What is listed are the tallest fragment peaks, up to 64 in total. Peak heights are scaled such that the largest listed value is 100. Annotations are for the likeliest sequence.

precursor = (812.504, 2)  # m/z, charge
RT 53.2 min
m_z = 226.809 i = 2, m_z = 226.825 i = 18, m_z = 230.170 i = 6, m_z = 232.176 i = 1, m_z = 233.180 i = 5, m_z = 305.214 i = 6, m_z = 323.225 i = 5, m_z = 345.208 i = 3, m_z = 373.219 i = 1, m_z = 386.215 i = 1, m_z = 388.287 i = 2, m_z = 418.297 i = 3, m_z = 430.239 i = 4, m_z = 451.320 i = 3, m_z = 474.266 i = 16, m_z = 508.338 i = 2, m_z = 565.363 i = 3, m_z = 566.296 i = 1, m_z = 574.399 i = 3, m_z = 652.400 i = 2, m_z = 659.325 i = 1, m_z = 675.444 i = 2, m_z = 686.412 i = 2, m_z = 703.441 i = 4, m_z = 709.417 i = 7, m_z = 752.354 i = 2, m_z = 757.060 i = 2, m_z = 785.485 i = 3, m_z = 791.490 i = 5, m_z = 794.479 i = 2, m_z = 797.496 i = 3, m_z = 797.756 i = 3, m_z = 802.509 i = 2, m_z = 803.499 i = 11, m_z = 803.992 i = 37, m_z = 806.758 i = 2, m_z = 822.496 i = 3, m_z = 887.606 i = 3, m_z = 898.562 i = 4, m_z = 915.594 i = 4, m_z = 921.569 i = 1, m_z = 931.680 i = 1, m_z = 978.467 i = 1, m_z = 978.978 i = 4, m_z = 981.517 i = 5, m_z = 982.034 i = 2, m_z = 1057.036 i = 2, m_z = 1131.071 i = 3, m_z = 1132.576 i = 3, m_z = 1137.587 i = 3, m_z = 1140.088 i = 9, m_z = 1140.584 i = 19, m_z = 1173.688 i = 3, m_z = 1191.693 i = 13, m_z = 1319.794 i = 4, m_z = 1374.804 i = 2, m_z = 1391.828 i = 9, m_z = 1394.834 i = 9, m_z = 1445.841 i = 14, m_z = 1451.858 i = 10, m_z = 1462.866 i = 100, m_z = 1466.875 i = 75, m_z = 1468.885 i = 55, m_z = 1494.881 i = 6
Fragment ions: 305.214 is cleaved tag | 418.297 is b1 | 451.320 is y1 | 508.338 is y2 | 565.363 is y3 | 574.399 is b2 | 652.400 is y4 | 675.444 is a3 | 686.412 is b3-NH3 | 703.441 is b3 | 709.417 is y5 | 785.485 is b4-NH3 | 802.509 is b4 | 803.499 is parent-H2O++ | 803.992 is parent-NH3++ | 822.496 is y6 | 898.562 is b5-NH3 | 915.594 is b5 | 921.569 is y7 | 1173.688 is b9
Assignment: [+304.2071]-IREVIGSGGK[+304.2071]
How sure: 99%
Theoretical neutral mass: 1622.9965 Da
Share of listed intensity explained: 19%
Backbone bonds with an ion: 9 of 9
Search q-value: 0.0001
Protein: Polyribonucleotide nucleotidyltransferase (pnp, Q6MMS2)
Protein positions: 568-577
Protein's organism: Bdellovibrio bacteriovorus

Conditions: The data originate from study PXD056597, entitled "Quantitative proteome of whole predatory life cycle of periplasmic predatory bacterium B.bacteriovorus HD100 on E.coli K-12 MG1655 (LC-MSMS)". Organism of origin: Bdellovibrio bacteriovorus HD100. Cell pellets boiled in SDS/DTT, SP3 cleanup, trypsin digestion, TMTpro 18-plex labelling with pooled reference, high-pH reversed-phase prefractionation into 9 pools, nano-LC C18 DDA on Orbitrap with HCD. The sample: strain: HD100 and K-12 MG1655; material: cell pellet; genotype: wild type; medium: Ca/HEPES buffer. Cleaved with trypsin. Measurements were performed with Orbitrap Fusion Lumos as the instrument.